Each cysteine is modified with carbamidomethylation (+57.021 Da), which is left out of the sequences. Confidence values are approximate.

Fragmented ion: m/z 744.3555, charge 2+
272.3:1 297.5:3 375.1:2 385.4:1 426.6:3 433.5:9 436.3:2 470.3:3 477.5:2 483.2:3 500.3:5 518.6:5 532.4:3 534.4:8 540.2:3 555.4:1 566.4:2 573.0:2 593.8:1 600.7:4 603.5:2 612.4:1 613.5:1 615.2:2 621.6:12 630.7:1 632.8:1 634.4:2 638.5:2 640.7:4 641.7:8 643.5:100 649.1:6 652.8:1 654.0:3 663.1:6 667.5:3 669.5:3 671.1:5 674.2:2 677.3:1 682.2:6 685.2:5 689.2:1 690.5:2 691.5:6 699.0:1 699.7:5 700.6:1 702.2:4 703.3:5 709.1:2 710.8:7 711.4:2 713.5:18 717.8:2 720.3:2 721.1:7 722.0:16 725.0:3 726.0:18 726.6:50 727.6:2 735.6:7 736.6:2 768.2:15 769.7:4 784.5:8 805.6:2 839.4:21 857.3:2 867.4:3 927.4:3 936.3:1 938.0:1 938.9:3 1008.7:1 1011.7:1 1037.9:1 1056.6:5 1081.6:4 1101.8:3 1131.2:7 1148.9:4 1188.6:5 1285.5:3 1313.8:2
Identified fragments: 433.5 y3 +EER; 534.4 y4 +T; 621.6 y5 +S; 768.2 y6 +F; 839.4 y7 +A; 1188.6 y10 +SYV; 643.5 y11^2 +P; 720.3 b7; 867.4 b8 +F
Peptide candidates:
1. TTPSYVAFSTEER 99%
Monoisotopic mass: 1486.6940 Da
Precursor error: +1.7 ppm
Explained intensity: 35%
Cleavages seen: 7 of 12
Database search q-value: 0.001
Observed mass: 1486.696 Da

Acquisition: This one is from Serendipita vermifera MAFF 305830. Recorded for this sample: method: 2D LC-MS/MS, LTQ Orbitrap. Protein digestion was performed with trypsin. Expect fragment mass errors of up to 0.5 m/z.